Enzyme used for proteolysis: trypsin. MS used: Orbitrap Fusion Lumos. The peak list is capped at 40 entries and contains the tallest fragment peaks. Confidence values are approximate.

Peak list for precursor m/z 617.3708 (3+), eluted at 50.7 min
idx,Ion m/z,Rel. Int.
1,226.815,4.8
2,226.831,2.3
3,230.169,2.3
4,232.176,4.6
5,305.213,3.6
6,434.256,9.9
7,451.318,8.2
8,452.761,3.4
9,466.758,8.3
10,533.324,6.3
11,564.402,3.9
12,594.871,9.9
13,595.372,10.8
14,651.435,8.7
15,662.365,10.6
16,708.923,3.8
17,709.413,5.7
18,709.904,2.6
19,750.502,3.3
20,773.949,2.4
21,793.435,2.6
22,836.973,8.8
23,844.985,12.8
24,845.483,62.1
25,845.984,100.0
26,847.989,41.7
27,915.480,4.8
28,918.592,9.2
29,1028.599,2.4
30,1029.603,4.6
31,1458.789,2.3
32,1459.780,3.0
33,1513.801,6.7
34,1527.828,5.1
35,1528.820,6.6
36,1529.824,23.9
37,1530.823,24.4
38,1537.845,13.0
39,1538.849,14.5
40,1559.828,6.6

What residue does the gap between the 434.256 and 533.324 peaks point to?
Delta = 99.068; match: valine (V) (residue mass 99.068).

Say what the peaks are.
451.318 y1; 564.402 y2; 651.435 y3; 750.502 y4; 918.592 y6; 594.871 y8^2+; 708.923 y10^2+; 434.256 b1; 533.324 b2; 662.365 b3; 466.758 b5^2+; 915.480 b5-17; 305.213 whole tag; 595.372 y8^2+ isotope

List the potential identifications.
(tmtpro)-EVENRPAVSLK(tmtpro) (prob. 0.99)

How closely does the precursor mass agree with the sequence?
The calculated m/z is 617.3712, so the error is -0.7 ppm.

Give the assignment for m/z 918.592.
The m/z 918.592 peak is y6, meaning the last 6 residues (PAVSLK), charge 1+.

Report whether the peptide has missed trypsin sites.
No, none.

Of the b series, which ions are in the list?
b1, b2, b3 and b5.